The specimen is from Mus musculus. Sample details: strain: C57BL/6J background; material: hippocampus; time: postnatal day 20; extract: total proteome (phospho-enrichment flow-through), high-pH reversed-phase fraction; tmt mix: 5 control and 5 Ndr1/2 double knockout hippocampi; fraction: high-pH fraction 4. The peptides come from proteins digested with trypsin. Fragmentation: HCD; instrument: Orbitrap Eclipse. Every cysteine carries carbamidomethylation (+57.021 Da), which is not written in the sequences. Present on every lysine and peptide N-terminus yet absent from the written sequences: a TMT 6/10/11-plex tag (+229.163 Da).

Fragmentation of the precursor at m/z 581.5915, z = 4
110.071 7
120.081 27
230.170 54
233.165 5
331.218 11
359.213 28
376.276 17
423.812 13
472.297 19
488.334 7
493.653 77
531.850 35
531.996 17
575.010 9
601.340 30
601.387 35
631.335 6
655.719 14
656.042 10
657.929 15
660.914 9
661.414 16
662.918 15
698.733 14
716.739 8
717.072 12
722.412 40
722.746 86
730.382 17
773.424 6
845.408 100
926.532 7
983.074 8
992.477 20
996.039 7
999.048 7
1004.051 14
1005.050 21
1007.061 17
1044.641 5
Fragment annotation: 120.081: immonium F; 230.170: cleaved tag; 331.218: a1; 359.213: b1; 376.276: y1; 423.812: y3 2+; 472.297: b2; 488.334: y4 2+; 493.653: y8 3+; 531.850: y5 2+; 531.996: y9 3+; 575.010: y10 3+; 601.340: b3; 601.387: y6-NH3 2+; 631.335: b8 2+; 655.719: y12 3+; 657.929: y7-NH3 2+; 730.382: b4; 845.408: b5; 926.532: y11 2+; 983.074: y12 2+; 992.477: b6
Call: ELEEDFIRSELKK
Certainty: almost certain
Could also be: none close
PTMs: only the fixed ones; Molecular formula: C96[13C]12H178N21[15N]3O31; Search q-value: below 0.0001; From protein: Coactosin-like protein (Cotl1, Q9CQI6)